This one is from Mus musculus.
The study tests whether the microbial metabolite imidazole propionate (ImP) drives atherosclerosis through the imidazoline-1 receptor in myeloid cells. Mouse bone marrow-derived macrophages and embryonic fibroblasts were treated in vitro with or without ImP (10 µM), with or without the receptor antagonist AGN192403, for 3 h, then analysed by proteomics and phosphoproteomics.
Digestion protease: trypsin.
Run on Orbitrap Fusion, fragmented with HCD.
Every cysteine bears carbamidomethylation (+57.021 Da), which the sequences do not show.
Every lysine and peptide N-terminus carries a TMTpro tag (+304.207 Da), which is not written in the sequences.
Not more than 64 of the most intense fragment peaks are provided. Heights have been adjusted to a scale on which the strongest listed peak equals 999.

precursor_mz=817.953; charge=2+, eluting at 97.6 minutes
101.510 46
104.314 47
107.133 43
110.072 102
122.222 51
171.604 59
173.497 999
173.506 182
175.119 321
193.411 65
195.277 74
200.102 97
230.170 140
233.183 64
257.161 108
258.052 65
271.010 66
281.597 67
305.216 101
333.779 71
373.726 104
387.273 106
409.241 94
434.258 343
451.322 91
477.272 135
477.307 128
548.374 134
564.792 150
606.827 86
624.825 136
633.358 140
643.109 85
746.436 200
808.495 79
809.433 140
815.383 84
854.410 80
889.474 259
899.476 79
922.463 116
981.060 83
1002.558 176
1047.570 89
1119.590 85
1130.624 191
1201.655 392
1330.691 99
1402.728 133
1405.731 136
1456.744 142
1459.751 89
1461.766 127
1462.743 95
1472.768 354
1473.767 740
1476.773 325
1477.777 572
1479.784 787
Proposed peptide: EAQLASSQEIVR
Confidence in the match: 0.99
PTMs: only the fixed ones; Theoretical neutral mass: 1633.8960 Da; Share of listed intensity explained: 25%; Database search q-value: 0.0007; Protein's organism: Mus musculus; Order taken from the database: A5-Q8, I10-V11
Peaks accounted for: 175.12 [y1], 387.27 [y3], 889.47 [y8], 1002.56 [y9], 1130.62 [y10], 1201.66 [y11], 434.26 [b1], 633.36 [b3], 746.44 [b4], 1119.59 [b8], 257.16 [y2-NH3], 809.43 [precursor-NH3^2+], 305.22 [whole tag]